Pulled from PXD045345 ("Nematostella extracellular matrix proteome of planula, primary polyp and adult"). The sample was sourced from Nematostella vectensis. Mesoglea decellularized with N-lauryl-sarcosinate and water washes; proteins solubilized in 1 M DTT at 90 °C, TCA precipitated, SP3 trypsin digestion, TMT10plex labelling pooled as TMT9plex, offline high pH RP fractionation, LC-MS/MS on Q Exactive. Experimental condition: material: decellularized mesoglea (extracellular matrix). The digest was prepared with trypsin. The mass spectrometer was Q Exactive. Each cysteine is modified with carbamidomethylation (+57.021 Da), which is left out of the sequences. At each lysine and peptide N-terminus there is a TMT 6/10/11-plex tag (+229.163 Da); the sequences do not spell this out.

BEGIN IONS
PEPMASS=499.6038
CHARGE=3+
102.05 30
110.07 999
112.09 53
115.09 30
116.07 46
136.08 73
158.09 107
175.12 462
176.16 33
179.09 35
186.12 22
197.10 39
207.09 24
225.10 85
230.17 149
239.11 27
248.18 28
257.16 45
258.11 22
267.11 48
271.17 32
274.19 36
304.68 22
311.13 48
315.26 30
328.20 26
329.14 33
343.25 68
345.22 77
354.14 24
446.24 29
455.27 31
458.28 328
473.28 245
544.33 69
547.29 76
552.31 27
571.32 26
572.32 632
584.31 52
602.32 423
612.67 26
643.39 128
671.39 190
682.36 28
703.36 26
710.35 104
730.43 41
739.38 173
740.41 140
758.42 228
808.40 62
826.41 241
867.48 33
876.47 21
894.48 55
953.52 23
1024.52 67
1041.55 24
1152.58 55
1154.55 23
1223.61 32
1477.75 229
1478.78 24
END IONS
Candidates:
  LDNVSHEQAVR (99%)
Mods: only the fixed ones
Calculated mass: 1495.7946 Da
Error: -3.4 ppm
Explained intensity: 83%
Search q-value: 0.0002
Neutral mass: 1495.790 Da
Ion assignments:
102.05 immonium E
110.07 immonium H
112.09 immonium R-NH3
158.09 y1-NH3
175.12 y1
197.10 internal SH-CO
207.09 internal SH-H2O
225.10 internal SH
230.17 tag ion
239.11 internal HE-CO
257.16 y2-NH3
258.11 internal EQ
267.11 internal HE
274.19 y2
315.26 a1
328.20 y3-NH3
329.14 internal DNV
343.25 b1
345.22 y3
354.14 internal SHE
455.27 y4-H2O
458.28 b2
473.28 y4
544.33 a3
572.32 b3
584.31 y5-H2O
602.32 y5
643.39 a4
671.39 b4
730.43 a5
739.38 y6
740.41 b5-H2O
758.42 b5
808.40 y7-H2O
826.41 y7
1024.52 b7
1152.58 b8
1154.55 y10
1223.61 b9